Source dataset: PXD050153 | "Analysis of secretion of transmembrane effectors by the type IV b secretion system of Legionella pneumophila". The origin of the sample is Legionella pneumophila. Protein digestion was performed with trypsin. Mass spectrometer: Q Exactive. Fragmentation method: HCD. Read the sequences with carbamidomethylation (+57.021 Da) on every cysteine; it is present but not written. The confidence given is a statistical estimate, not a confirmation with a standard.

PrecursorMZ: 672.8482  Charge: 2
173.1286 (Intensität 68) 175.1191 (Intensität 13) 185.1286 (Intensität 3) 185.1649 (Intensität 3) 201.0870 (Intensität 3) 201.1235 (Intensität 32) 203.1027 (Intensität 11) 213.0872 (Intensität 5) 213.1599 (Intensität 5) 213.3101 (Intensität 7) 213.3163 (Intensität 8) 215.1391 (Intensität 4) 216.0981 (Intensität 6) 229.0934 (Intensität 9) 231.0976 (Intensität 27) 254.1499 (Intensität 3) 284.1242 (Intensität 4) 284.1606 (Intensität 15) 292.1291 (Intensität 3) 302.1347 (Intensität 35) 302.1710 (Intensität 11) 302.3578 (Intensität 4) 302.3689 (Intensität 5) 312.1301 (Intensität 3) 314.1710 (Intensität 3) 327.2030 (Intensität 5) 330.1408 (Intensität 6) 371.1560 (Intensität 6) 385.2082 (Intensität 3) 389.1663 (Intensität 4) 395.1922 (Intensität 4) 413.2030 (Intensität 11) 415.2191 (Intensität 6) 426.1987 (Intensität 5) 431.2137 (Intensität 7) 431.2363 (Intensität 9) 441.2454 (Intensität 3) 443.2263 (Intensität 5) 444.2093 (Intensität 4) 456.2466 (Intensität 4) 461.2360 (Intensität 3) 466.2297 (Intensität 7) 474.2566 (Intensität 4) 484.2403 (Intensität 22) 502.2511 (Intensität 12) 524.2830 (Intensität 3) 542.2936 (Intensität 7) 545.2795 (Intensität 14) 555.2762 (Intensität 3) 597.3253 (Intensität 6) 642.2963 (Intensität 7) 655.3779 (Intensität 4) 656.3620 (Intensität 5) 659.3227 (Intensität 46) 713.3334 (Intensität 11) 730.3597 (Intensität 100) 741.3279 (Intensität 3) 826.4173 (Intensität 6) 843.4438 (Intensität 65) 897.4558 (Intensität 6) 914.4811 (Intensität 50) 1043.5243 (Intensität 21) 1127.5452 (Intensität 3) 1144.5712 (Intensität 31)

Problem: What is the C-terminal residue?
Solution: Arginine [R].

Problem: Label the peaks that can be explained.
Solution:
175.1191 y1
431.2363 y3
545.2795 y4
659.3227 y5
730.3597 y6
843.4438 y7
914.4811 y8
1043.5243 y9
1144.5712 y10
201.1235 b2
302.1710 b3
431.2137 b4
502.2511 b5
642.2963 y5-NH3
713.3334 y6-NH3
826.4173 y7-NH3
897.4558 y8-NH3
1127.5452 y10-NH3
284.1606 b3-H2O
413.2030 b4-H2O
484.2403 b5-H2O
597.3253 b6-H2O
173.1286 a2
474.2566 a5
185.1286 AL internal
201.0870 EA internal
203.1027 TE-CO internal
213.0872 TE-H2O internal
215.1391 IT internal
229.0934 NN internal
231.0976 TE internal
284.1242 TEA-H2O internal
302.1347 TEA internal
314.1710 EAL internal
385.2082 EALA internal
415.2191 ITEA internal

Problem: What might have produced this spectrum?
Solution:
1) SITEALANNQQR	secure, 99%

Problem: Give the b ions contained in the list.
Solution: b2, b3, b4 and b5.

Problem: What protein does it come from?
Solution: Alpha-2-macroglobulin (JBJ86_02540, A0AAN5T038), residues 1729 to 1740.

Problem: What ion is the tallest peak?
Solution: m/z 730.3597: y6, the last 6 residues (ANNQQR), charge 1+.

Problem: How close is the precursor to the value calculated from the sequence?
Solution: m/z (calc) = 672.8469; error = +1.9 ppm.